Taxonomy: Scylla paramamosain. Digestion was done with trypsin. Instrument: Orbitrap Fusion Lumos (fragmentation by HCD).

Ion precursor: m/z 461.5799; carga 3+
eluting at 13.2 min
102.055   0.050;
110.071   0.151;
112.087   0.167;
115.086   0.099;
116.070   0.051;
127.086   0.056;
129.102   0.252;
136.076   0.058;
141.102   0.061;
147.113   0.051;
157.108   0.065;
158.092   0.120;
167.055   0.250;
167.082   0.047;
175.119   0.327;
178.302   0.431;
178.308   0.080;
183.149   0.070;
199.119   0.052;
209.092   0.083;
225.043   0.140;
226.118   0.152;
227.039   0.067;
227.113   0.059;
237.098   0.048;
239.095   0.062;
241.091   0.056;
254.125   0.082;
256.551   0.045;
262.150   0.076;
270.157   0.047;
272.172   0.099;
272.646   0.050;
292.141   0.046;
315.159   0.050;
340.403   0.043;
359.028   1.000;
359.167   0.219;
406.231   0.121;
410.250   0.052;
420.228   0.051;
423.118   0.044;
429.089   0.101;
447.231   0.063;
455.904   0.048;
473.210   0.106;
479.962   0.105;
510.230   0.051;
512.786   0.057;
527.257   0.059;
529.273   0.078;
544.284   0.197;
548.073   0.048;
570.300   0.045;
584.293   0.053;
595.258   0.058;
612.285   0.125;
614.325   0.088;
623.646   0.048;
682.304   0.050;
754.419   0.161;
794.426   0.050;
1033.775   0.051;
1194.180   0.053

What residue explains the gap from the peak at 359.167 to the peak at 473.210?
Difference 114.043, in line with asparagine (N) (residue mass 114.043).

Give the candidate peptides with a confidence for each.
RSDNRPLPQGSR
Estimated probability: 99%

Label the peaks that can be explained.
175.119,y1
262.150,y2
447.231,y4
544.284,y5
272.646,y5^2
754.419,y7
512.786,y9^2
570.300,y10^2
359.167,b3
473.210,b4
315.159,b5^2
420.228,b7^2
157.108,y1-18
158.092,y1-17
527.257,y5-17
227.113,b2-17
612.285,b5-17
455.904,parent-17^3
112.087,imm R-17

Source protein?
Basement membrane-specific heparan sulfate proteoglycan core protein (O3P69_003490, A0AAW0UMJ9), residues 1624 to 1635 (shared; other genes: 1).

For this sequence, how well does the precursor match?
Calc. m/z 461.5798, error +0.3 ppm.

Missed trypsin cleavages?
1, C-terminal to R1.

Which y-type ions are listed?
y1, y2, y4, y5, y7, y9 and y10.